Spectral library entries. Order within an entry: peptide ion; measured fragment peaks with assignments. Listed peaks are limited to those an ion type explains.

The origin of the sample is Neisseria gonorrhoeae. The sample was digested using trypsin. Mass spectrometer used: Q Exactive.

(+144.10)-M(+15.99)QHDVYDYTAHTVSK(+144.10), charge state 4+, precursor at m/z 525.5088
110.072 | 0.74 "H immonium"
136.076 | 0.45 "Y immonium"
145.109 | 0.21 "intact tag"
187.108 | 0.05 "VS internal"
209.104 | 0.06 "AH internal"
221.103 | 0.05 "HT-H2O internal"
239.114 | 0.05 "HT internal"
251.103 | 0.11 "YD-CO internal"
279.098 | 0.13 "YD internal"
291.215 | 0.53 "y1"
292.144 | 0.09 "b1"
356.206 | 0.05 "b2-CH4SO"
360.238 | 0.05 "y2-H2O"
378.247 | 0.61 "y2"
384.729 | 0.04 "y6-H2O²⁺"
420.202 | 0.08 "b2"
477.316 | 0.40 "y3"
493.263 | 0.12 "b3-CH4SO"
529.266 | 0.37 "a3"
557.263 | 0.17 "b3"
560.353 | 0.04 "y4-H2O"
578.364 | 0.48 "y4"
608.289 | 0.83 "b4-CH4SO"
672.285 | 1.00 "b4"
697.414 | 0.34 "y5-H2O"
707.361 | 0.11 "b5-CH4SO"
715.427 | 0.26 "y5"
743.363 | 0.12 "a5"
768.446 | 0.05 "y6-H2O"
771.356 | 0.23 "b5"
786.459 | 0.08 "y6"
1032.560 | 0.13 "y8-H2O"
1049.448 | 0.35 "b7"
1295.553 | 0.08 "b9-H2O"
1328.663 | 0.10 "y10"
Assignment confidence: very strong, 99%

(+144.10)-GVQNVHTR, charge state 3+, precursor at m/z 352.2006
110.072 | 0.81 "H immonium"
112.087 | 0.08 "R-NH3 immonium"
145.109 | 0.05 "intact tag"
158.092 | 0.12 "y1-NH3"
174.136 | 0.24 "a1"
175.119 | 0.53 "y1"
198.110 | 0.07 "y3-H2O²⁺"
202.131 | 0.70 "b1"
207.116 | 0.14 "y3²⁺"
237.134 | 0.05 "VH internal"
239.112 | 0.16 "HT internal"
258.155 | 0.05 "y2-H2O"
259.139 | 0.06 "y2-NH3"
273.205 | 0.64 "a2"
276.167 | 0.65 "y2"
301.200 | 0.94 "b2"
395.216 | 0.13 "y3-H2O"
396.202 | 0.11 "y3-NH3"
401.264 | 0.23 "a3"
413.226 | 0.83 "y3"
429.259 | 1.00 "b3"
512.294 | 0.13 "y4"
515.306 | 0.12 "a4"
526.276 | 0.05 "b4-NH3"
543.301 | 0.75 "b4"
626.340 | 0.07 "y5"
Assignment confidence: very strong, 99%